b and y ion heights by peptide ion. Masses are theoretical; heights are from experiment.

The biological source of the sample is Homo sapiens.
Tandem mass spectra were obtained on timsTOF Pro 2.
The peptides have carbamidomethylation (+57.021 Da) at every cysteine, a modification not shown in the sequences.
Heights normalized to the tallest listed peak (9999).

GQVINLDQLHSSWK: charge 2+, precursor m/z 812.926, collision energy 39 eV
285.156 8637 b3
398.240 6513 b4
420.224 7270 y3
507.256 9999 y4
644.315 5986 y5
757.399 5454 y6
868.452 8031 b8
885.458 4772 y7
981.536 3635 b9
1000.485 5605 y8
1113.569 5151 y9
1118.595 4394 b10
1205.627 7421 b11
1227.612 6059 y10
1292.659 3789 b12
1340.696 2348 y11

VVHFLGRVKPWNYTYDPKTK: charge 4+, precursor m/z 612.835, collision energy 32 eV
336.203 1538 b3
376.203 2812 y6^2
376.255 2109 y3
454.777 3142 b8^2
473.308 9999 y4
483.271 593 b4
565.280 2549 y9^2
567.351 3823 b10^2
588.335 1933 y5
660.390 2395 b11^2
717.412 1780 b12^2
751.398 2395 y6
798.944 1318 b13^2
820.428 2131 y13^2
852.446 2131 y7
988.513 2263 b16^2
1015.509 1714 y8
1129.552 2021 y9
1412.684 1406 y11

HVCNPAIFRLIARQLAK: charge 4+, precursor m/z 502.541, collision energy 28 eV
237.135 2744 b2
256.108 5927 b4^2
400.261 6015 y7^2
511.208 4646 b4
604.821 5883 b10^2
608.388 9999 y10^2
664.930 6108 y11^2
679.298 3186 b6
686.431 4116 y6
700.448 2876 y12^2
748.975 6723 y13^2
805.996 5532 y14^2
886.012 5795 y15^2

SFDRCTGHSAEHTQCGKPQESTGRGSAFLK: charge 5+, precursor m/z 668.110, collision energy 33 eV
260.197 5517 y2
481.201 7929 b8^2
524.717 5380 b9^2
576.804 9652 y11^2
624.757 6000 b11^2
640.833 7240 y12^2
689.360 9584 y13^2
743.810 8759 b13^2
767.314 5654 b6
781.918 3794 y15^2
824.336 3171 b7
861.933 9999 y16^2
916.365 3794 b16^2
936.526 3447 y9
961.394 3654 b8
980.413 5312 b17^2
1152.601 1861 y11
1248.506 2551 b11

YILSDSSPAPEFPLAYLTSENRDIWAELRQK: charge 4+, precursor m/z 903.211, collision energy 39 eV
277.155 9999 b2
390.239 1395 b3
477.271 4533 b4
592.298 4768 b5
679.330 6742 b6
766.362 5058 b7
822.926 5463 y13^2
863.415 2558 b8
873.450 4011 y14^2
930.516 7153 y7
934.452 1163 b9
1011.524 7035 y16^2
1047.042 3430 y17^2
1152.111 4882 y19^2
1160.547 3139 b11
1225.645 1919 y20^2
1307.615 3547 b12
1338.693 3371 y22^2
1374.211 2732 y23^2
1567.283 2617 y27^2